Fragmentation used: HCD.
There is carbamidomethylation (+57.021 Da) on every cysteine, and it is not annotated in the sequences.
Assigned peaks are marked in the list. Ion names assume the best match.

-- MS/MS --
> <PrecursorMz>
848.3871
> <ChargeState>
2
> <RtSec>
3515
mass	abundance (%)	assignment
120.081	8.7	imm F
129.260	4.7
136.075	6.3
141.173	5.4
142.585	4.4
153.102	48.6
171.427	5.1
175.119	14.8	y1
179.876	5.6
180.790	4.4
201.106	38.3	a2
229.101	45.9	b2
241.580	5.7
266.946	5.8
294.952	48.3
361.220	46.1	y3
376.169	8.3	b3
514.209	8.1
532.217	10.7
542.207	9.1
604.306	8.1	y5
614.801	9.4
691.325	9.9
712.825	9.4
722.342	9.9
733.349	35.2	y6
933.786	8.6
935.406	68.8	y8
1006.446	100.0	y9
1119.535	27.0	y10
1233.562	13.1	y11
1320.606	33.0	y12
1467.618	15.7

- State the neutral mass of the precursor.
  Mass (neutral) 1694.760 Da, computed as (m/z − 1.00728) × 2.

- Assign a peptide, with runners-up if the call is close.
  PMFSNLASDEQDSVR
Probability correct: 99%
Also possible: none

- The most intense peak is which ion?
  At m/z 1006.446: y9, corresponding to the last 9 residues (ASDEQDSVR), charge 1+.

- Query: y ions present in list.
  y1, y3, y5, y6, y8, y9, y10, y11 and y12.